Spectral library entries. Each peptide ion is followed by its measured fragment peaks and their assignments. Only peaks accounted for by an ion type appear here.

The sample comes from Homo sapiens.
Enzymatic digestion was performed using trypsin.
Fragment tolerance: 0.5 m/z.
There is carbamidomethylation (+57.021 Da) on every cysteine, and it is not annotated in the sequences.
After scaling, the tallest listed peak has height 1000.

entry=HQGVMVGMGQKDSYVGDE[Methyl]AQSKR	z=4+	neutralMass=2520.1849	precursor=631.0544
| m/z | INTENSITY | ion |
| --- | --- | --- |
| 175.07 | 937 | y1 |
| 266.14 | 536 | b2 |
| 303.24 | 446 | y2 |
| 366.76 | 515 | y6(2+) |
| 390.16 | 415 | y3 |
| 422.12 | 470 | b4 |
| 518.31 | 754 | y4 |
| 553.22 | 521 | b5 |
| 589.28 | 852 | y5 |
| 709.23 | 406 | b7 |
| 732.28 | 750 | y6 |
| 841.68 | 493 | y15(2+) |
| 904.33 | 1000 | y8 |
| 905.35 | 508 | y8 iso1 |
ID confidence: 85%